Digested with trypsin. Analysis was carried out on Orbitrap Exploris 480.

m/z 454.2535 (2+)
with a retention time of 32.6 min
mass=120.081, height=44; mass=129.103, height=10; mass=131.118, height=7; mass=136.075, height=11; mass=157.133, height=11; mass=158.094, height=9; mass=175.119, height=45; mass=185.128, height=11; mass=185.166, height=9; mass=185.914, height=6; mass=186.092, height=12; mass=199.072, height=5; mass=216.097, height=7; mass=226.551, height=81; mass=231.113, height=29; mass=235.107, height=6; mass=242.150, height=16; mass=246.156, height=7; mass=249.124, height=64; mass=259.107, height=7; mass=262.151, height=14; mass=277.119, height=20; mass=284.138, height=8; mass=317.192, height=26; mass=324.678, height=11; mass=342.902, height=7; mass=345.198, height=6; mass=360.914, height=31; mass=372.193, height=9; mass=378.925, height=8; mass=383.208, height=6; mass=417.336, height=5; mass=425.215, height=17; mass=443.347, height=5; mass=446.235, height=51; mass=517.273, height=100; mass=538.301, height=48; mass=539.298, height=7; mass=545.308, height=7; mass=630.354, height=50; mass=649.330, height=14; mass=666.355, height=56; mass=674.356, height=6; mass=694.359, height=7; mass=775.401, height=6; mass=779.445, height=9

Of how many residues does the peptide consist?
8 amino acid residues.

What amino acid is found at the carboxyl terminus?
It is arginine (R).

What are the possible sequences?
GAIQLYSR, 0.99

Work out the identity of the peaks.
Imm-Y (136.075); y1-NH3 (158.094); y1 (175.119); b3 (242.150); y2 (262.151); y5-H2O^2+ (324.678); y3 (425.215); y4 (538.301); y5-NH3 (649.330); y5 (666.355); y6 (779.445)

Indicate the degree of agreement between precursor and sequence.
Calc. m/z 454.2534, error +0.1 ppm.

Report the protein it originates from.
Clathrin heavy chain (DAEQUDRAFT_724880, A0A165RHC5, Daedalea quercina), residues 185 to 192 (not unique: other genes encoding it, 1).